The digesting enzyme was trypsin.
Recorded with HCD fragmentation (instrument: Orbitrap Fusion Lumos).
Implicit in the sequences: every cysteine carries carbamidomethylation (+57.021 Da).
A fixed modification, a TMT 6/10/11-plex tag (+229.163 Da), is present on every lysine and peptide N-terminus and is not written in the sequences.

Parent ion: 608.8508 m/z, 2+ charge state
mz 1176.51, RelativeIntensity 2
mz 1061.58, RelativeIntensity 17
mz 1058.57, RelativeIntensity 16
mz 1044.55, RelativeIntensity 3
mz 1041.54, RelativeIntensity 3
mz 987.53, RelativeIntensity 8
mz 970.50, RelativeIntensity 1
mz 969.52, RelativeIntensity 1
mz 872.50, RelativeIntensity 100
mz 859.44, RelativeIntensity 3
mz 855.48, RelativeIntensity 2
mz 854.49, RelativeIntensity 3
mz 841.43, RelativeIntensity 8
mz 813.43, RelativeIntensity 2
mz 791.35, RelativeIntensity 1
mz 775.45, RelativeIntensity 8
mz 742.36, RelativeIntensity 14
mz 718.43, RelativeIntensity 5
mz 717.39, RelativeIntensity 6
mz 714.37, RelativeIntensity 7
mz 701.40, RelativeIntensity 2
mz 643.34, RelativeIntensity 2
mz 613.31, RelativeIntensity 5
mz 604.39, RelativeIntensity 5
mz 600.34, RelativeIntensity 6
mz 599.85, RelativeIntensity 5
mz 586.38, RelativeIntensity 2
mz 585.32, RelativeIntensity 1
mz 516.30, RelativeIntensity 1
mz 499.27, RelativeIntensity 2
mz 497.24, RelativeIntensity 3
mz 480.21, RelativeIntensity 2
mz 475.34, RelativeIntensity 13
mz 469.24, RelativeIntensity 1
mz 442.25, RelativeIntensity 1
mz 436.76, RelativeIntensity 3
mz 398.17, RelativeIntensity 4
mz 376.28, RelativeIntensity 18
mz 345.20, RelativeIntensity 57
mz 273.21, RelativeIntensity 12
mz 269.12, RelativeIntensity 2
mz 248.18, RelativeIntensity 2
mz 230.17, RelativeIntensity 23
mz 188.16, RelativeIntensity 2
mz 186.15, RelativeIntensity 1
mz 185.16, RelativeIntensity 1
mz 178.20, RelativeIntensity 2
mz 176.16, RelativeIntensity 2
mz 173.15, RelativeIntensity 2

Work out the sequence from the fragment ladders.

For the precursor at m/z 608.8508 in charge state 2+, the neutral mass is 1215.687 Da.

y ions read from the C-terminal end; the starting point is water plus a proton (19.018):
y1 376.28: +357.26 = K(+229.16)
y2 475.34: +99.06 = V
y3 604.39: +129.05 = E
y4 718.43: +114.04 = N
y5 775.45: +57.02 = G
y6 872.50: +97.05 = P
From the last y ion up to MH+: 344.19 = D with the terminal +229.16

Reading the b ions from the N-terminus, with a proton (1.007) as the start:
b1 345.20: +344.19 = D with the terminal +229.16
b2 442.25: +97.05 = P
b3 499.27: +57.02 = G
b4 613.31: +114.04 = N
b5 742.36: +129.05 = E
b6 841.43: +99.07 = V
From the final b ion to the full peptide (MH+, water subtracted): 357.25 = K(+229.16)

The peptide that matches is DPGNEVK, with a calculated mass of 1215.686 Da.

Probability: 0.99
Marked peaks:
tag ion: 230.17
PGN internal: 269.12
b1: 345.20
y1: 376.28
PGNE internal: 398.17
y6(2+): 436.76
b2: 442.25
y2: 475.34
PGNEV internal: 497.24
b3: 499.27
a4: 585.32
y3-H2O: 586.38
precursor-H2O(2+): 599.85
precursor-NH3(2+): 600.34
y3: 604.39
b4: 613.31
y4-NH3: 701.40
y4: 718.43
b5: 742.36
y5: 775.45
a6: 813.43
b6: 841.43
y6-H2O: 854.49
y6-NH3: 855.48
y6: 872.50